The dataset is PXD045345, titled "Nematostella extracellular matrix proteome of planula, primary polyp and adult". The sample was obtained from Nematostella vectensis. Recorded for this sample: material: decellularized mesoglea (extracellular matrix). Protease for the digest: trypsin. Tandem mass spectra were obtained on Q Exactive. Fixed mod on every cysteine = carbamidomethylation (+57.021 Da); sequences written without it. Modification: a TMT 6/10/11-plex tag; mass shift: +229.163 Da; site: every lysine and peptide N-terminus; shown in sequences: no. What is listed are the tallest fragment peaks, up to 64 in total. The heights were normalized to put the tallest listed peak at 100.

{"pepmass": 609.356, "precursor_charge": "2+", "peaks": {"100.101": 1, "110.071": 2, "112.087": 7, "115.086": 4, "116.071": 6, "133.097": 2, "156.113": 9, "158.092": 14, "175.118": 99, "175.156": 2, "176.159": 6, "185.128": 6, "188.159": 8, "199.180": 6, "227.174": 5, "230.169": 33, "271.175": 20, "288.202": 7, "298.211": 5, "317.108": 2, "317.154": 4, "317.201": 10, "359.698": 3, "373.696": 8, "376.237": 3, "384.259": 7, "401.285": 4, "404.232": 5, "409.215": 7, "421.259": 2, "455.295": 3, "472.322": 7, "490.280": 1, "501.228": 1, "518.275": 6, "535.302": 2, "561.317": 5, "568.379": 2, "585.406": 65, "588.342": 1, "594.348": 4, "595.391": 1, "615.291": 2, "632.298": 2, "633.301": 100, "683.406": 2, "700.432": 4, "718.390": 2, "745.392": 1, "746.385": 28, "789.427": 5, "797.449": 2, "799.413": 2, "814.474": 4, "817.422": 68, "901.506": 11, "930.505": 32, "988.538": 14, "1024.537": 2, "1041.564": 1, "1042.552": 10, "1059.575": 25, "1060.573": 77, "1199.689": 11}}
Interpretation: SSNDIALLR [very strong, 99%]
Modified residues: only the fixed ones
Chemical formula: C49[13C]4H93N14[15N]O17
Explained intensity: 72%
Bonds covered: 8 of 8
Protein: Peptidase S1 domain-containing protein (NEMVEDRAFT_v1g109239, A7S8Y5)
Stretches of unproven order: none
Annotated peaks: y1 175.118, y2 288.202, y3 401.285, y4 472.322, y5 585.406, y6 700.432, y7 814.474, y8 901.506, b1 317.201, b2 404.232, b3 518.275, b4 633.301, b5 746.385, b6 817.422, b7 930.505, y1-NH3 158.092, y2-NH3 271.175, y3-NH3 384.259, y4-NH3 455.295, y5-NH3 568.379, y6-NH3 683.406, y7-NH3 797.449, b4-H2O 615.291, b6-H2O 799.413, a2 376.237, a3 490.280, a5 718.390, a6 789.427, IA internal 185.128, LL-CO internal 199.180, LL internal 227.174, IAL internal 298.211, SND internal 317.108, Imm-R-NH3 112.087, whole tag 230.169